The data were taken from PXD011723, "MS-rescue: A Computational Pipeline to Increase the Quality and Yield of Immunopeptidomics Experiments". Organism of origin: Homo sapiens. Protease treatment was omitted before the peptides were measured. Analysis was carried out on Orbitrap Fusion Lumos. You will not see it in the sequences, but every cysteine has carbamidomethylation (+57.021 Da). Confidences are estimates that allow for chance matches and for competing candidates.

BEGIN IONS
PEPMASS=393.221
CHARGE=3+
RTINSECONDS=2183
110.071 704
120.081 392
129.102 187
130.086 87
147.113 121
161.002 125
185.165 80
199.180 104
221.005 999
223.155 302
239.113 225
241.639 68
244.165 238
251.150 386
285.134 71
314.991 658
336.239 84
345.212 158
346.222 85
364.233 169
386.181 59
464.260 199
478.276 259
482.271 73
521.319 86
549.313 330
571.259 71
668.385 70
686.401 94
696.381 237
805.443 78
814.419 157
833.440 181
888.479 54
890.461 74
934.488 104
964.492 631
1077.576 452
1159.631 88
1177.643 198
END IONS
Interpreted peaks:
y1: 147.113
y2: 244.165
y3: 345.212
y4: 482.271
y4++: 241.639
y7: 814.419
y8++: 464.260
b2: 251.150
b3: 364.233
b4: 478.276
b5: 549.313
b6: 696.381
b7: 833.440
b8: 934.488
y1-H2O: 129.102
y1-NH3: 130.086
b3-H2O: 346.222
a2: 223.155
a3: 336.239
a5: 521.319
a6: 668.385
a7: 805.443
precursor: 1177.643
int HT: 239.113
int FH: 285.134
int FHT: 386.181
imm. H: 110.071
imm. F: 120.081
Possible sequences:
1. HLINAFHTPK (confidence 0.99)
Modifications: none | Monoisotopic mass: 1176.6404 Da | Matched intensity: 61% | Cleavages seen: 8 of 9 | Stretches of unproven order: H1-L2